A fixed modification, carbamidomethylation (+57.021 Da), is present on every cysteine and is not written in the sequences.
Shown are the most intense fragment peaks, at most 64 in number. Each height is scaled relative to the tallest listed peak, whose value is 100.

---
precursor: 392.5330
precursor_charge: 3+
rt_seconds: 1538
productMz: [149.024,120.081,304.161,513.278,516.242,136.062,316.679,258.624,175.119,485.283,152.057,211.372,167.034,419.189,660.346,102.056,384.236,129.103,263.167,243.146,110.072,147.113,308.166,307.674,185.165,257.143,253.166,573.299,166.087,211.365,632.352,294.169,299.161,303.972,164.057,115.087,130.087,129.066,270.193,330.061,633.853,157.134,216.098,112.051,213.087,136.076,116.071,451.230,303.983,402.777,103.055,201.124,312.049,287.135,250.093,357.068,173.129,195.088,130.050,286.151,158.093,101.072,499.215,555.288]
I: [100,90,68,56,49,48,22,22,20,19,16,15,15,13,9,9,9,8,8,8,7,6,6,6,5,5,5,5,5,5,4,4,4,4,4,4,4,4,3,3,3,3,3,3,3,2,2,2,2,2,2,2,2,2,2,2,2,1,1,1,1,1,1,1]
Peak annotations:
| m/z | ion |
|---|---|
| 175.119 | y(1) |
| 304.161 | y(2) |
| 419.189 | y(3) |
| 516.242 | y(4) |
| 258.624 | y(4)^2+ |
| 270.193 | b(2) |
| 384.236 | b(3) |
| 513.278 | b(4) |
| 257.143 | b(4)^2+ |
| 660.346 | b(5) |
| 158.093 | y(1)-17 |
| 286.151 | y(2)-18 |
| 287.135 | y(2)-17 |
| 499.215 | y(4)-17 |
| 253.166 | b(2)-17 |
| 485.283 | a(4) |
| 632.352 | a(5) |
| 213.087 | PD internal |
| 102.056 | imm. E |
| 120.081 | imm. F |
Best hit: LRNEFPDER
Confidence: 99%
Modified residues: none
Monoisotopic mass: 1174.5731 Da
Error: +3.5 ppm
Matched intensity: 53%
Backbone bonds with an ion: 7 of 8
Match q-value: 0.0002
Observed mass: 1174.577 Da
Residues whose order the peaks leave open: L1-R2

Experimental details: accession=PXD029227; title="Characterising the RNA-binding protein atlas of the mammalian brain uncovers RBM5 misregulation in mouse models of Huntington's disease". The material is from Mus musculus. Recorded for this sample: material: brain hemisphere dissociated cells; genotype: wild type (R6/2 littermate); treatment: UV cross-linked (254 nm); extract: oligo(dT) pull-down of RNA-bound peptides; method: Q Exactive HF, C18 nanoLC, DDA. The proteins underwent trypsin digestion. Fragmentation used: HCD.